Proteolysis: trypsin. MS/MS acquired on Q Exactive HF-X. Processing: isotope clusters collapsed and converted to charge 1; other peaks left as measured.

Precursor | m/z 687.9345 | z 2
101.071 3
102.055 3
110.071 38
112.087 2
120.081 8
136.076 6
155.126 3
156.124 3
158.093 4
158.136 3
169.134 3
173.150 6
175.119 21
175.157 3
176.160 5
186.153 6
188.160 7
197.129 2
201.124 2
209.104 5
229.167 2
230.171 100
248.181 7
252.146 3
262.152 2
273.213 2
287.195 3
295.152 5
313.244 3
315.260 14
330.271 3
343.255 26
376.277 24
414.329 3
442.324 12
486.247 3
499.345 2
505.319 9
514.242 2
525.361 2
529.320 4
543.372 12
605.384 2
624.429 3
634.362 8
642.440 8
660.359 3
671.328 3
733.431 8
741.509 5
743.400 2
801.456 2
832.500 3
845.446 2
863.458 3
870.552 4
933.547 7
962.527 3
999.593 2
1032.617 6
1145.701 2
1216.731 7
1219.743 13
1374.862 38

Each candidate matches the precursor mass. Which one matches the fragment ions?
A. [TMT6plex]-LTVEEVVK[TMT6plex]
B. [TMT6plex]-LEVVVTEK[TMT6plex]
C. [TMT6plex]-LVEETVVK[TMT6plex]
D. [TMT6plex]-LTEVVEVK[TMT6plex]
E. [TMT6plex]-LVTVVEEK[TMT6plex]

E

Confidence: 99%
Assignments: 102.055 immonium E, 230.171 intact tag, 315.260 a1, 343.255 b1, 376.277 y1, 414.329 a2, 442.324 b2, 505.319 y2, 525.361 b3-H2O, 543.372 b3, 624.429 b4-H2O, 634.362 y3, 642.440 b4, 733.431 y4, 741.509 b5, 832.500 y5, 870.552 b6, 933.547 y6, 999.593 b7, 1032.617 y7, 1374.862 p